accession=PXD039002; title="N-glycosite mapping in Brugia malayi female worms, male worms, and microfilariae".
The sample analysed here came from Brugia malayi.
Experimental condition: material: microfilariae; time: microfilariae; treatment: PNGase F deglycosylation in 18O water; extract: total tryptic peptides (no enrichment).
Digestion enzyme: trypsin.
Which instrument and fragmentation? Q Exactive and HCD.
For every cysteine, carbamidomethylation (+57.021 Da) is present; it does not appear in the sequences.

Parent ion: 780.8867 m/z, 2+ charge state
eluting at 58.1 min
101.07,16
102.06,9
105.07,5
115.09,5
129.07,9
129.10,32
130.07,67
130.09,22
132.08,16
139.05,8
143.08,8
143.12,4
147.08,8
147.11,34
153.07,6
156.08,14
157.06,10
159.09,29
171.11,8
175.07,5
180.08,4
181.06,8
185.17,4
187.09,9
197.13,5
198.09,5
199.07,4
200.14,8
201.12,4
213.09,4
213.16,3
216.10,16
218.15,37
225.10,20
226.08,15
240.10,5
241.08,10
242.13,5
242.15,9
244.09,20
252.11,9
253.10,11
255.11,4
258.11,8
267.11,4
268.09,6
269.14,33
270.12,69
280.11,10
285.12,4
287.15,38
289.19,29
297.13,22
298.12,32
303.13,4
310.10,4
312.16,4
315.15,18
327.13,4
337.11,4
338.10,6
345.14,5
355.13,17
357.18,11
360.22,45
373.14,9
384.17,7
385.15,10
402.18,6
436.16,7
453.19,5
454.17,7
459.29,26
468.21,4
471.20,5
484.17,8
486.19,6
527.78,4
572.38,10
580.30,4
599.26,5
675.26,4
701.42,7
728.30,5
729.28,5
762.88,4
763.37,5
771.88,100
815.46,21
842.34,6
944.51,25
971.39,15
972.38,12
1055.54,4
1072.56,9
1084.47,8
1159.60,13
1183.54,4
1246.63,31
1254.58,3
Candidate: QWSSQENEIVAAAK - 99%
Modified residues: none; Elemental formula: C67H105N19O24; Calculated mass: 1559.7580 Da; Matched intensity: 69%; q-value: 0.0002; Taxon: Brugia malayi; Measured neutral mass: 1559.759 Da; Residues the ladder does not order: Q1-W2
Annotated peaks: 101.07 a1, 102.06 Imm-E, 115.09 int AA-CO, 129.10 y1-H2O, 130.09 y1-NH3, 143.08 int AA, 143.12 int VA-CO, 147.08 int SS-CO, 147.11 y1, 157.06 int SS-H2O, 159.09 Imm-W, 171.11 int VA, 175.07 int SS, 185.17 int IV-CO, 198.09 int SQ-H2O, 200.14 y2-H2O, 201.12 y2-NH3, 213.16 int IV, 216.10 int SQ, 218.15 y2, 226.08 int EN-H2O, 240.10 int QE-H2O, 242.15 int VAA, 244.09 int EN, 258.11 int QE, 285.12 int SSQ-H2O, 287.15 a2, 289.19 y3, 297.13 b2-H2O, 298.12 b2-NH3, 303.13 int SSQ, 315.15 b2, 327.13 int SQE-H2O, 345.14 int SQE, 355.13 int ENE-H2O, 357.18 int NEI, 360.22 y4, 373.14 int ENE, 384.17 b3-H2O, 385.15 b3-NH3, 402.18 b3, 459.29 y5, 471.20 b4-H2O, 527.78 y10-H2O(2+), 572.38 y6, 580.30 y11(2+), 599.26 b5-H2O, 701.42 y7, 728.30 b6-H2O, 729.28 b6-NH3, 771.88 p-H2O(2+), 815.46 y8, 842.34 b7-H2O, 944.51 y9, 971.39 b8-H2O, 972.38 b8-NH3, 1055.54 y10-NH3, 1072.56 y10, 1084.47 b9-H2O, 1159.60 y11, 1183.54 b10-H2O, 1246.63 y12, 1254.58 b11-H2O